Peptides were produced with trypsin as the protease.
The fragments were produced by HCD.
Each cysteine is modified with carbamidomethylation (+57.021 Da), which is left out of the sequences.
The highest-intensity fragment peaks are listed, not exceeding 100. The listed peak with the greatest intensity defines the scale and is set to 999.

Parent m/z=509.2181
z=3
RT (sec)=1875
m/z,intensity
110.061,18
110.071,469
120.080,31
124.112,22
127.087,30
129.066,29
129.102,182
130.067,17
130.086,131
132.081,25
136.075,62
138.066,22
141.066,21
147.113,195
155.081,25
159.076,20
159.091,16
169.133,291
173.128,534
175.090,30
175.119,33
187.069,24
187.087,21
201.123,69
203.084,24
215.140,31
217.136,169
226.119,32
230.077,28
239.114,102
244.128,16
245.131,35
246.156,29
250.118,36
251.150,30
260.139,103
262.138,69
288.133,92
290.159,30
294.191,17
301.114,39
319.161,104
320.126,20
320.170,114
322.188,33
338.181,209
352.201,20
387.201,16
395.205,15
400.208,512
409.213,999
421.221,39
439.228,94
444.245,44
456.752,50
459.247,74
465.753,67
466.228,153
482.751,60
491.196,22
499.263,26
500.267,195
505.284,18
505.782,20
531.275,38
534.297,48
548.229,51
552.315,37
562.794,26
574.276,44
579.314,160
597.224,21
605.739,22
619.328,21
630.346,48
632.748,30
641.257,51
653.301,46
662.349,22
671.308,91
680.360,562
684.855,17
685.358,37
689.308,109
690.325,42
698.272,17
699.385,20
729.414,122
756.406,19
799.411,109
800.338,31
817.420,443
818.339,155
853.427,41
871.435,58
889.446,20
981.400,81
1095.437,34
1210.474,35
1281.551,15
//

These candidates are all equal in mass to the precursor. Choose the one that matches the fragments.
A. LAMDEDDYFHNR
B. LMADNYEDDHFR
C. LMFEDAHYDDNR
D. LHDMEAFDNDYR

Candidate B.

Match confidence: 99%
Assignments: [(110.07, "imm. H"), (217.14, "a2"), (818.34, "y6"), (689.31, "y5"), (981.40, "y7"), (459.25, "y3"), (136.08, "imm. Y"), (641.26, "y10++"), (548.23, "y8++"), (574.28, "y4"), (1210.47, "y9"), (245.13, "b2"), (1095.44, "y8"), (322.19, "y2"), (175.12, "y1"), (120.08, "imm. F"), (800.34, "y6-H2O"), (632.75, "y10-NH3++"), (605.74, "y9++"), (597.22, "y9-NH3++"), (698.27, "y11-NH3++")]
Further peaks fit a co-eluting peptide: SLHTLFGDK/2 at m/z 509.27, with y1 147.11, b2 201.12, y2 262.14, y3 319.16, b3 338.18, b4 439.23, y4 466.23, b5 552.32, y5 579.31, y6 680.36, b6 699.39, b7 756.41, y7 817.42, b8 871.44